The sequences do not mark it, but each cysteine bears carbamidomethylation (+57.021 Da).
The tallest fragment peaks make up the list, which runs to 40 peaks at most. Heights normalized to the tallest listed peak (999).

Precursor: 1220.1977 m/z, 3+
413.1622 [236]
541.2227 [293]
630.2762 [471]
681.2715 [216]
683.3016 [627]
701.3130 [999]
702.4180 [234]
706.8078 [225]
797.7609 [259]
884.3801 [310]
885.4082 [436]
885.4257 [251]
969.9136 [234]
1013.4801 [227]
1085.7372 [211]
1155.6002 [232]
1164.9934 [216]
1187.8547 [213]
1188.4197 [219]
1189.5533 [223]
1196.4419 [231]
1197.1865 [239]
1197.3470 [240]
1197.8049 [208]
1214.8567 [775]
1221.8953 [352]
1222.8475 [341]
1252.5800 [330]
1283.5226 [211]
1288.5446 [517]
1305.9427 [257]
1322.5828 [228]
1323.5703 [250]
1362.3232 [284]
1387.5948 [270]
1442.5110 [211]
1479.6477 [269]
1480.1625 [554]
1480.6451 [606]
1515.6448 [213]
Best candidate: AQETEAAPSQAPADEPEPESAAAQS(ph)QENQDTRPK
Assignment confidence: 25%
Close rivals: AQETEAAPSQAPADEPEPESAAAQSQENQDT(ph)RPK (confidence 25%); AQETEAAPSQAPADEPEPES(ph)AAAQSQENQDTRPK (confidence 5%)
Observed mass: 3657.571 Da
Fragment matches under the best match:
413.1622 [236] = b4-NH3
541.2227 [293] = b5-H2O
630.2762 [471] = b6
681.2715 [216] = none
683.3016 [627] = b7-H2O
701.3130 [999] = b7
702.4180 [234] = none
706.8078 [225] = none
797.7609 [259] = none
884.3801 [310] = none
885.4082 [436] = b9
885.4257 [251] = none
969.9136 [234] = none
1013.4801 [227] = none
1085.7372 [211] = none
1155.6002 [232] = none
1164.9934 [216] = none
1187.8547 [213] = none
1188.4197 [219] = none
1189.5533 [223] = none
1196.4419 [231] = none
1197.1865 [239] = none
1197.3470 [240] = none
1197.8049 [208] = none
1214.8567 [775] = none
1221.8953 [352] = none
1222.8475 [341] = none
1252.5800 [330] = b13
1283.5226 [211] = none
1288.5446 [517] = none
1305.9427 [257] = none
1322.5828 [228] = none
1323.5703 [250] = y24 2+
1362.3232 [284] = none
1387.5948 [270] = y25 2+
1442.5110 [211] = none
1479.6477 [269] = y27 2+
1480.1625 [554] = none
1480.6451 [606] = none
1515.6448 [213] = none

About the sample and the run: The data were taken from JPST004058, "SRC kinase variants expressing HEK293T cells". The sample was prepared from Homo sapiens. Sample details: strain: HEK293T; material: cell lysate; extract: TiO2 phosphopeptide enrichment. Proteins were digested with trypsin.